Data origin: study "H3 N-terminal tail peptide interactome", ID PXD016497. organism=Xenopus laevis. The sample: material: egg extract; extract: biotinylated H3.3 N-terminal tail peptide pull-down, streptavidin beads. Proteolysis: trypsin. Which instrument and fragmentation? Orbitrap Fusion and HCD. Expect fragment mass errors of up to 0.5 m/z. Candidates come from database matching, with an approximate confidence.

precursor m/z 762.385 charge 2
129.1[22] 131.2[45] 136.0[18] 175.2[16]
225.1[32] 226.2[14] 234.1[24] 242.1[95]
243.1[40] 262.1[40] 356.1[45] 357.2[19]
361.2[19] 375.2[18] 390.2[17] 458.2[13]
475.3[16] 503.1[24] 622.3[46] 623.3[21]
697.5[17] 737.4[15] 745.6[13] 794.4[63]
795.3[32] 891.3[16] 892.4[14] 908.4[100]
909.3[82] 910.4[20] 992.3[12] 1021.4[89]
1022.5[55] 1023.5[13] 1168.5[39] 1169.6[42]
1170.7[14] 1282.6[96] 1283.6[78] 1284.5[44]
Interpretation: LQNFLNGDNFVSR
Chance of being right: 99%
Competing matches: nothing close
Monoisotopic mass: 1522.7528 Da | Cleavages seen: 10 of 12 | Precursor neutral mass: 1522.755 Da | Residues whose order the peaks leave open: L1-Q2, N9-F10
Marked peaks:
y1 175.2
y2 262.1
y3 361.2
y5 622.3
y6 737.4
y7 794.4
y8 908.4
y9 1021.4
y10 1168.5
y11 1282.6
b2 242.1
b3 356.1
b4 503.1
y8-NH3 891.3
b2-NH3 225.1
a4 475.3
y5 iso1 623.3
y7 iso1 795.3
y9 iso1 1022.5
y11 iso1 1283.6